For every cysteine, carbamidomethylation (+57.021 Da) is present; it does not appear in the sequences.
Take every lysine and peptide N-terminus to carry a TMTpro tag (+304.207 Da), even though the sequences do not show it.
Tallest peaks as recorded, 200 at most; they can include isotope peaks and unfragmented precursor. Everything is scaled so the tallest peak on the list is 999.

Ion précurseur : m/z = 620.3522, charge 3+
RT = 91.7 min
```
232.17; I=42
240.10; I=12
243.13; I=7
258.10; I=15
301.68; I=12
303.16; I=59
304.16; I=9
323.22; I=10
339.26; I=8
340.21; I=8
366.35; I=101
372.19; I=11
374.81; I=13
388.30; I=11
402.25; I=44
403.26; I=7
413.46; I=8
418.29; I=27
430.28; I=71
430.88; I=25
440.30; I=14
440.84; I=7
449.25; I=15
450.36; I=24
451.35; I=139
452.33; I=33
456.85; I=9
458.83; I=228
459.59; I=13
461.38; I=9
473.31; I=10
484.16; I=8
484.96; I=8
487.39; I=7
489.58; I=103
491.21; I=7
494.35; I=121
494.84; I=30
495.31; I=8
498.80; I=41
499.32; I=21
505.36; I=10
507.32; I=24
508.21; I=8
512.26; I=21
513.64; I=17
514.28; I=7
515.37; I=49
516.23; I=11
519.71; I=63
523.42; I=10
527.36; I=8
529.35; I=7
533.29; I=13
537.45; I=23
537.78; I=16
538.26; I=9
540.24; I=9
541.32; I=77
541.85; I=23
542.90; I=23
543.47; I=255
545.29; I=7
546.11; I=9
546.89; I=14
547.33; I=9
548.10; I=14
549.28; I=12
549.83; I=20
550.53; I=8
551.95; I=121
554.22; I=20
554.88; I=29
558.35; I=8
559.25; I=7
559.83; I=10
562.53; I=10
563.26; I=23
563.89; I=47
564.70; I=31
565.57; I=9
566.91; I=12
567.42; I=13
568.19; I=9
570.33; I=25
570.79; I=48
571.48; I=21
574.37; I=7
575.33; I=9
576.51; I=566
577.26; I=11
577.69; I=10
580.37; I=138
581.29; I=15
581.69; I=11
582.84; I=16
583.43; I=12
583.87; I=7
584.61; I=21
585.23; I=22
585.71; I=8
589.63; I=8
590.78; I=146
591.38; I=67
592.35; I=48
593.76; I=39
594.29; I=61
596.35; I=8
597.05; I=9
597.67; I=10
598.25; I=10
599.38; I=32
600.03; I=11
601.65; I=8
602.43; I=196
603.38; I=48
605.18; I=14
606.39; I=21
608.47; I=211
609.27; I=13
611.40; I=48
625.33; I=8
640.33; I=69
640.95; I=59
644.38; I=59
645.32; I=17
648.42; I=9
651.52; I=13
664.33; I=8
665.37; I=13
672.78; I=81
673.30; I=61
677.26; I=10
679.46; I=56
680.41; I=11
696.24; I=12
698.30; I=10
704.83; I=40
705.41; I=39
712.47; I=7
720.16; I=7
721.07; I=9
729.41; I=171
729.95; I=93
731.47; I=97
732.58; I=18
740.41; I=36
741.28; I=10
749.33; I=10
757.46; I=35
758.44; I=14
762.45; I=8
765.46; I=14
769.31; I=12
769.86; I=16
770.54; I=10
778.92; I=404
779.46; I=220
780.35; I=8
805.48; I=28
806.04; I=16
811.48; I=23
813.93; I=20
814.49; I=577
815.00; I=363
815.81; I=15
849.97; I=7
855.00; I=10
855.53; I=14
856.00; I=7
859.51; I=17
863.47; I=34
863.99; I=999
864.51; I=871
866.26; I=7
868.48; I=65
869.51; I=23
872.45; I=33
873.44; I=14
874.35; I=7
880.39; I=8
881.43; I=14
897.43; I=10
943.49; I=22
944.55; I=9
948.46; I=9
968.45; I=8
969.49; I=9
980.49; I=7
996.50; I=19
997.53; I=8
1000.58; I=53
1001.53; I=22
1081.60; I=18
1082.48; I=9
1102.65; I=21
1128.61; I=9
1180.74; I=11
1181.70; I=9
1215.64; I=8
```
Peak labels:
m/z 863.99: b14^2+
m/z 814.49: b13^2+
m/z 778.92: b12^2+
m/z 458.83: b6^2+
m/z 608.47: b9^2+
m/z 602.43: b3
m/z 729.41: b11^2+
m/z 494.35: b7^2+
m/z 551.95: b8^2+
m/z 489.58: b2
m/z 366.35: b4^2+
m/z 731.47: b4
m/z 672.78: b10^2+
m/z 303.16: y3
m/z 644.38: y6
m/z 1000.58: y10
m/z 515.37: y5
m/z 603.38: b3 isotope
m/z 402.25: y4
m/z 232.17: y2
m/z 757.46: y7
m/z 872.45: y8
m/z 943.49: y9
m/z 1001.53: y10 isotope
m/z 1102.65: b8
m/z 732.58: b4 isotope
m/z 645.32: y6 isotope
m/z 758.44: y7 isotope
m/z 873.44: y8 isotope
m/z 516.23: y5 isotope
m/z 944.55: y9 isotope
m/z 403.26: y4 isotope
First choice: ALLEQGADIEIVAVN (fairly high)
Modifications: only the fixed ones | Molecular formula: C76[13C]7H140N18[15N]2O27 | Calculated monoisotopic mass: 1858.0372 Da | Share of listed intensity explained: 41% | Cleavage: one end was not made by the enzyme | Stretches of unproven order: A1-L2

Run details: Organism of origin: Streptomyces formicae. The sample: material: whole-cell biomass; medium: SFM agar; time: 5 days growth. Protease: trypsin. Acquisition details: instrument Orbitrap Eclipse, fragmentation CID. Expect fragment mass errors of up to 0.5 m/z.